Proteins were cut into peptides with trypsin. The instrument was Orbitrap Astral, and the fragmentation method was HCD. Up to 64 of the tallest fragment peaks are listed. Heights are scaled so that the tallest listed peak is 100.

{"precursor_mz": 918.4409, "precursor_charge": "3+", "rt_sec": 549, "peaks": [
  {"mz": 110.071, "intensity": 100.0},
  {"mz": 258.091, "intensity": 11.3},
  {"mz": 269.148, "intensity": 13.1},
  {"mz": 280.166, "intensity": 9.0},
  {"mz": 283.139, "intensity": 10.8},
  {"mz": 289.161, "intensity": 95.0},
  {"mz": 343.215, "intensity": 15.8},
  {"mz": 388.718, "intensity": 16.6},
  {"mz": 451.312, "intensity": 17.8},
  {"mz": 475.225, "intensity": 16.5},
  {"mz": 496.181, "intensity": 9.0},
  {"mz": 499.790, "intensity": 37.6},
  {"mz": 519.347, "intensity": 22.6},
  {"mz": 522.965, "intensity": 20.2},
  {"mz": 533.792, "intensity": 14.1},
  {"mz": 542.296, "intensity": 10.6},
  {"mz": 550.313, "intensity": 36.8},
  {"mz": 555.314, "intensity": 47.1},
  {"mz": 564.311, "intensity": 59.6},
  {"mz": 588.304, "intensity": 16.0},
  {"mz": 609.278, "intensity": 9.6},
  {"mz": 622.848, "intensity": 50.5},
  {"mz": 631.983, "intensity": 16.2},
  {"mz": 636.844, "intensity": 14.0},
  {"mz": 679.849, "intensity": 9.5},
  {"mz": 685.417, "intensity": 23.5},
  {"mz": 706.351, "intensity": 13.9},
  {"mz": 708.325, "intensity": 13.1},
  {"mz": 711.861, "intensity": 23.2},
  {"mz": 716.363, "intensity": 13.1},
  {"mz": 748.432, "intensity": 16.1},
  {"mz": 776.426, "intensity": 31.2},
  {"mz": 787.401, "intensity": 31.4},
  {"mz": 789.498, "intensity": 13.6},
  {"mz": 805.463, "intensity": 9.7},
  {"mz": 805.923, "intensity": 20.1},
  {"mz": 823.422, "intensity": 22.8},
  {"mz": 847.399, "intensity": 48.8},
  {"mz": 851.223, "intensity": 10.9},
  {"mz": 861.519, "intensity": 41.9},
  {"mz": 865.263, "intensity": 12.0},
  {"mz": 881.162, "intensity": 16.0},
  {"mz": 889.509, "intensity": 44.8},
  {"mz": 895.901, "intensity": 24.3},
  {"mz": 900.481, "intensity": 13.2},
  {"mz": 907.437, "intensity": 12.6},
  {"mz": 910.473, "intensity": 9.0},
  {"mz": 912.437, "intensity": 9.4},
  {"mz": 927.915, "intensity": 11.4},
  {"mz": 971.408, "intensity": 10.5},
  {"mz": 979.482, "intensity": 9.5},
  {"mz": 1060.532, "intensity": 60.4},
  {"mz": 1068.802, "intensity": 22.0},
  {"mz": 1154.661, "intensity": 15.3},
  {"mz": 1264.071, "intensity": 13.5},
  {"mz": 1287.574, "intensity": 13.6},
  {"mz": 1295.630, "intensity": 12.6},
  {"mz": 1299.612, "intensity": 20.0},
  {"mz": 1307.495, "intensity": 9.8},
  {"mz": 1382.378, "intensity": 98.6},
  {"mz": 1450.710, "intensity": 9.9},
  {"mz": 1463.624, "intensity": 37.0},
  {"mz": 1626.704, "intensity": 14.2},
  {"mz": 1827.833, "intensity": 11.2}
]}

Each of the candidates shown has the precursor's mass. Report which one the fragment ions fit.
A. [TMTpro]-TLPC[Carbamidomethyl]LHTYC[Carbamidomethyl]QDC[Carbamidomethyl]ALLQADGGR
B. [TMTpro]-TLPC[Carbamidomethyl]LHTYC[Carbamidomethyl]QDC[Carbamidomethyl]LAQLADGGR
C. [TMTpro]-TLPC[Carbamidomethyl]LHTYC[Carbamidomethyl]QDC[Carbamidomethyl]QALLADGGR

Choice B ([TMTpro]-TLPC[Carbamidomethyl]LHTYC[Carbamidomethyl]QDC[Carbamidomethyl]LAQLADGGR). Number of matched b and y ions: 13 for A, 15 for B and 13 for C.

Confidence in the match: 99%
Ion assignments: 110.071 -> imm. H, 258.091 -> internal PC[Carbamidomethyl], 289.161 -> y3, 475.225 -> y5, 519.347 -> b2, 555.314 -> b7-H2O 2+, 564.311 -> b7 2+, 588.304 -> y6, 609.278 -> internal PC[Carbamidomethyl]LHT, 636.844 -> b8-H2O 2+, 716.363 -> y7, 748.432 -> a4, 776.426 -> b4, 787.401 -> y8, 847.399 -> b11 2+, 861.519 -> a5, 889.509 -> b5, 900.481 -> y9, 912.437 -> parent-H2O 3+, 1060.532 -> y10, 1450.710 -> b9, 1463.624 -> y13, 1626.704 -> y14